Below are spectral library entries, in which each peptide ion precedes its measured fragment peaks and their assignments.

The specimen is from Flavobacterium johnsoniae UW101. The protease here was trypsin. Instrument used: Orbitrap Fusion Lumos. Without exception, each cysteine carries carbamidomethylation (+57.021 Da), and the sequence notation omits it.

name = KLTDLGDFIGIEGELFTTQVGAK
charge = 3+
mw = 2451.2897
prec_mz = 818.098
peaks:
704.390   999 [y(7)]
851.455   740 [y(8)]
1060.558   639 [b(10)]
890.452   478 [b(8)]
175.118   473
964.540   430 [y(9)]
374.237   402 [y(4)]
1514.695   389
275.171   378 [y(3)]
603.336   375 [y(6)]
1174.649   373 [b(11) 13C]
1003.534   370 [b(9)]
1173.645   368 [b(11)]
743.396   345 [b(7)]
286.137   326 [int(DLG)]
646.557   317
220.782   309
1968.241   308
366.068   306
522.770   287
233.258   285
553.982   283
517.825   280
266.095   267
187.071   264 [int(EG)]
246.074   256
ID confidence: 99%

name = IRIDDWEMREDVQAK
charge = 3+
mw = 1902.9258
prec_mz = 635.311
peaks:
730.331   999 [b(11)++]
983.562   508
613.327   396 [b(5)]
843.893   353 [b(13)++]
1010.471   351
1130.630   300
779.865   271 [b(12)++]
1011.455   264
187.143   251
233.163   249
285.133   245
257.138   221
741.160   213
928.446   193 [b(7)]
1000.534   186
788.378   180
218.148   180 [y(2)]
884.496   175
982.561   158
498.300   157 [b(4)]
865.914   156
741.409   151
872.477   140
253.165   139 [b(2)-NH3]
830.396   139
488.744   130 [y(8)++]
175.118   123
847.339   113
646.304   106 [y(10)++]
865.412   105
794.403   104
755.454   90
829.896   89
888.416   86
228.133   83
200.138   82 [y(2)-H2O]
759.395   82
537.272   79
180.101   75
212.117   71
159.091   71 [W immonium]
551.317   67
641.368   67
593.331   66
879.413   65 [b(14)++]
260.195   65
883.490   63
547.331   62
169.133   62
215.138   62
627.320   60
852.423   60
626.352   60
186.123   60
903.467   59
272.169   58
779.375   57
263.138   57
367.194   56
394.149   56
864.374   55
799.399   53 [b(6)]
1069.505   53
846.367   53
ID confidence: 99%

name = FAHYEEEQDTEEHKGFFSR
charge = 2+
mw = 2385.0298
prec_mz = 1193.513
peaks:
356.170   999 [b(3)]
613.307   482 [y(5)]
1237.590   468 [y(10)]
878.460   412 [y(7)]
741.402   269 [y(6)]
1352.616   232 [y(11)]
301.129   225 [int(HY)]
1007.501   219 [y(8)]
1084.465   202 [y(17)++]
338.160   184 [b(3)-H2O]
1867.797   182 [y(15)]
1480.674   178 [y(12)]
648.276   174 [b(5)]
273.133   174 [int(HY-CO)]
1609.715   173 [y(13)]
1738.756   165 [y(14)]
519.233   159 [b(4)]
491.238   158 [a(4)]
777.317   143 [b(6)]
1136.543   127 [y(9)]
412.160   127 [int(HYE-H2O)]
409.218   111 [y(3)]
906.359   104 [b(7)]
1463.653   98 [y(12)-NH3]
1185.011   97 [precursor-NH3++]
1149.443   94 [b(9)]
1015.935   81 [y(16)++]
175.118   80 [y(1)]
556.286   80 [y(4)]
1850.787   78 [y(15)-NH3]
209.102   71 [int(AH)]
430.171   71 [int(HYE)]
559.213   70 [int(HYEE)]
1721.745   66 [y(14)-NH3]
262.150   66 [y(2)]
931.339   65
1849.787   62 [y(15)-H2O]
1075.459   61 [y(17)-H2O++]
1184.513   57 [precursor-H2O++]
1034.417   57 [b(8)]
620.281   56 [a(5)]
1592.703   55 [y(13)-NH3]
688.255   54
1720.746   52 [y(14)-H2O]
312.181   51
1220.572   48 [y(10)-NH3]
1591.704   48 [y(13)-H2O]
400.160   48
372.165   47 [int(AHY)]
1462.663   46 [y(12)-H2O]
1335.595   45 [y(11)-NH3]
1508.572   44 [b(12)]
1290.470   41
1219.578   41 [y(10)-H2O]
749.322   38 [a(6)]
1773.726   38 [b(14)]
861.435   36 [y(7)-NH3]
293.112   35 [int(YE)]
1119.983   34 [y(18)++]
1379.532   33 [b(11)]
237.097   32
501.210   32 [int(AHYE)]
266.160   31 [int(HK)]
529.202   31
ID confidence: 99%